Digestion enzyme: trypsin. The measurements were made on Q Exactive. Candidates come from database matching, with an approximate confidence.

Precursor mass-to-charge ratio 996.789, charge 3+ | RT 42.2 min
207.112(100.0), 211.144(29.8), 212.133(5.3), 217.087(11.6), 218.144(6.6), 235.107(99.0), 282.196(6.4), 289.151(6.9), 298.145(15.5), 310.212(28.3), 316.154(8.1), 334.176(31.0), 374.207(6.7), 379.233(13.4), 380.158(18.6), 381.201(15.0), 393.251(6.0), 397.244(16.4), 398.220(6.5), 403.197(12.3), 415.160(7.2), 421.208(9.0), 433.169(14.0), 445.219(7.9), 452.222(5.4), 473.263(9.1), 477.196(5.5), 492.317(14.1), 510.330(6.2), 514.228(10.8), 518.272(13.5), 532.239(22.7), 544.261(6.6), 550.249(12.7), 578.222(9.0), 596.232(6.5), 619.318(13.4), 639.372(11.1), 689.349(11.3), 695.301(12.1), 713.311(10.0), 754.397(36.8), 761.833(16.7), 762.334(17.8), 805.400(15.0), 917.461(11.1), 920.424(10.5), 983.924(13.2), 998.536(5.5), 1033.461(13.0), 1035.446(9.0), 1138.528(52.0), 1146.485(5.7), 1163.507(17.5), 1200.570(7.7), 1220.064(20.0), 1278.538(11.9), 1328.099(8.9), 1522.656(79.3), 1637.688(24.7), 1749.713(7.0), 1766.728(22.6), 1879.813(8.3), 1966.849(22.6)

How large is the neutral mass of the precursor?
A neutral mass of 2987.345 Da follows from (m/z − 1.00728) × 3.

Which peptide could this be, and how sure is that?
SFVSEYPIVSIEDPFDQDDWTHYAK
Posterior probability: 99%
Close rivals: -

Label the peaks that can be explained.
| m/z | ion |
|---|---|
| 207.11 | a2 |
| 211.14 | int. PI |
| 235.11 | b2 |
| 310.21 | int. PIV |
| 334.18 | b3 |
| 374.21 | int. YPI |
| 397.24 | int. PIVS |
| 421.21 | b4 |
| 477.20 | int. SEYP |
| 510.33 | int. PIVSI |
| 518.27 | y4 |
| 532.24 | b5-H2O |
| 550.25 | b5 |
| 619.32 | y5 |
| 639.37 | int. PIVSIE |
| 695.30 | b6-H2O |
| 713.31 | b6 |
| 761.83 | y12^2+ |
| 762.33 | y12^2+ isotope |
| 805.40 | y6 |
| 920.42 | y7 |
| 983.92 | y16^2+ |
| 1033.46 | y17^2+ |
| 1035.45 | y8 |
| 1138.53 | y19^2+ |
| 1146.49 | y9-NH3 |
| 1163.51 | y9 |
| 1220.06 | y20^2+ |
| 1278.54 | y10 |
| 1328.10 | y22^2+ |
| 1522.66 | y12 |
| 1637.69 | y13 |
| 1749.71 | y14-NH3 |
| 1766.73 | y14 |
| 1879.81 | y15 |
| 1966.85 | y16 |

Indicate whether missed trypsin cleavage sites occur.
Count: 0.

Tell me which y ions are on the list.
y4, y5, y6, y7, y8, y9, y10, y12, y13, y14, y15, y16, y17, y19, y20 and y22.

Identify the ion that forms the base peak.
The ion a2 accounts for m/z 207.112: the first 2 residues (SF), charge 1+, minus CO.

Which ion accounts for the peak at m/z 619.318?
Ion: y5. m/z: 619.318. Corresponds to the last 5 residues (THYAK), charge 1+.